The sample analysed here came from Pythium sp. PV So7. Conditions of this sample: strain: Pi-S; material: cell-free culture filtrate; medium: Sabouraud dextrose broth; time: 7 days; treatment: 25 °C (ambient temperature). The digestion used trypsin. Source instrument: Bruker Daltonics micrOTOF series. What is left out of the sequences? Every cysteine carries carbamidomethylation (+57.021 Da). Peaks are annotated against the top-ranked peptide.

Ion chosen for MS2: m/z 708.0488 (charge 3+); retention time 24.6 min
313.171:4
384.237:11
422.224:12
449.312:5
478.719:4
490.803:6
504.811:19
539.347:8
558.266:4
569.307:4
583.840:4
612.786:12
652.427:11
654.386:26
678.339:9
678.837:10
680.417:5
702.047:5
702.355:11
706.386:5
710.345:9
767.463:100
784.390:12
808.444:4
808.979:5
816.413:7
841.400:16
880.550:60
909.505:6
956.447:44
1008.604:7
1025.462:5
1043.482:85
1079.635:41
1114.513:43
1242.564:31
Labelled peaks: 569.307 -> y5, 784.390 -> y8, 956.447 -> y10, 478.719 -> y10++, 1043.482 -> y11, 1114.513 -> y12, 1242.564 -> y13, 678.339 -> y14++, 654.386 -> b6, 767.463 -> b7, 384.237 -> b7++, 880.550 -> b8, 1008.604 -> b9, 504.811 -> b9++, 1079.635 -> b10, 583.840 -> b11++, 710.345 -> y7-NH3, 1025.462 -> y11-H2O, 612.786 -> y13-H2O++, 702.047 -> prec-H2O+++, 702.355 -> prec-NH3+++, 678.837 -> y14++ isotope
Sequence: DIKSPIIIQASN(+0.98)GGSAFFAGK
Posterior probability: 0.85
Other possibilities: something else - 0.15
Mods: deamidation on N12 | Molecular formula: C96H152N24O30 | Calculated monoisotopic mass: 2121.1106 Da | Precursor error: +6.6 ppm | Backbone bonds with an ion: 8 of 20 | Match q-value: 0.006 | Protein match: fructose-bisphosphate aldolase (P43SY_000986, A0AAD5M1U4) | Neutral mass: 2121.125 Da